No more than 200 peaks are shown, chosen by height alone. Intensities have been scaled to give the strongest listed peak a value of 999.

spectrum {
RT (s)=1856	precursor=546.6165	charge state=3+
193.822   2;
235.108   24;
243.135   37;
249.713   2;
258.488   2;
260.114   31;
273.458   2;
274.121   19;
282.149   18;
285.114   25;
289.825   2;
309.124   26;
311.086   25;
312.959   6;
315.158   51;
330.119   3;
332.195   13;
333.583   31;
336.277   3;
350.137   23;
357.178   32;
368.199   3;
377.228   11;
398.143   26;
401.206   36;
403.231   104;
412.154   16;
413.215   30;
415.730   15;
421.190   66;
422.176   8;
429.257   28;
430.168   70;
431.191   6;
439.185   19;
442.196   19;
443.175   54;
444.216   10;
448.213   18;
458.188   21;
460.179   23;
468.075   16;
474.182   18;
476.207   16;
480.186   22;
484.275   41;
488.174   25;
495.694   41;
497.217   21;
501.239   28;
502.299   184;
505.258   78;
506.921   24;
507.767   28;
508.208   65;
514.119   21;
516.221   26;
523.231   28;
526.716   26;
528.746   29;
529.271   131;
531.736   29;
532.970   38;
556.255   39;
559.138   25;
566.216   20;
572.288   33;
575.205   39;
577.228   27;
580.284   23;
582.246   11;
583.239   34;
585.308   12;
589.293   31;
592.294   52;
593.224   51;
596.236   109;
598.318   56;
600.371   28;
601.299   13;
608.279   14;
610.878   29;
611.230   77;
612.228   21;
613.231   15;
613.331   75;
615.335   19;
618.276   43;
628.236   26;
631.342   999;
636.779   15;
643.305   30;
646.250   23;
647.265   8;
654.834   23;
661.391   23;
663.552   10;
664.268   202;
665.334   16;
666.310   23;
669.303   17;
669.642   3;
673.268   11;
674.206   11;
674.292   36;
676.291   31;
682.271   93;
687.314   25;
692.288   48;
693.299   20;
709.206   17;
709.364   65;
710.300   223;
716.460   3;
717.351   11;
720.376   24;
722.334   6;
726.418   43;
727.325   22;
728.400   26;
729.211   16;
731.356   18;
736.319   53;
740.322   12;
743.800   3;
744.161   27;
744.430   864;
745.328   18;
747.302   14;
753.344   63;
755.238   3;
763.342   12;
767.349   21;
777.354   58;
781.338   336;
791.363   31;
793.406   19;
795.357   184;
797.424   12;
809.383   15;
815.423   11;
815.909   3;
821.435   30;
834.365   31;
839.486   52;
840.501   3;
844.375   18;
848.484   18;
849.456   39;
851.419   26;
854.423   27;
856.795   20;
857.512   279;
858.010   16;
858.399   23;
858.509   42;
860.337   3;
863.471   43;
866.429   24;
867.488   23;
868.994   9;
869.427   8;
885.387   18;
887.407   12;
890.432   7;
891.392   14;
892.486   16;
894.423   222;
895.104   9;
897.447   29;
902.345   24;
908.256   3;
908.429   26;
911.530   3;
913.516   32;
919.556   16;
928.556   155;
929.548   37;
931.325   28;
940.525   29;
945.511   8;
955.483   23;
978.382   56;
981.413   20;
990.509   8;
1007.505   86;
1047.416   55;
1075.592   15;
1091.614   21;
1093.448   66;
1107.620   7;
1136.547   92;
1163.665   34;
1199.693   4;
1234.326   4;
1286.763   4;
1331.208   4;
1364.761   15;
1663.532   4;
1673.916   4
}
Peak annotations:
mz,ion
332.195,y3 +GQK
403.231,y4 +A
502.299,y5 +V
631.342,y6 +E
744.430,y7 +I
857.512,y8 +L
429.257,y8^2
928.556,y9 +A
1091.614,y10 +Y
710.300,b7
781.338,b8 +A
894.423,b9 +L
1007.505,b10 +I
1136.547,b11 +E
613.331,y6-H2O
726.418,y7-H2O
911.530,y9-NH3
458.188,b5-H2O
692.288,b7-H2O
753.344,a8
866.429,a9
235.108,int(AY)
243.135,int(IE)
350.137,int(DAY)
357.178,int(EVAG)
858.509,y8 13C
Candidate: VSSSDAYALIEVAGQK
P(correct): 90%
Modified residues: none; Cleavages seen: 8 of 15; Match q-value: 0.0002; Precursor neutral mass: 1636.828 Da; Residues the ladder does not order: V1-A6, G14-K16

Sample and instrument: The specimen is from Phytophthora nicotianae. Conditions of this sample: material: zoospore flagella membrane fraction; time: zoospore stage; medium: V8 liquid medium, then 2% water agar for 7 days, zoospores released in water; extract: membrane-enriched (Mem-PER), SDS-PAGE gel band in-gel tryptic digest. enzyme=trypsin. Which instrument? timsTOF Pro.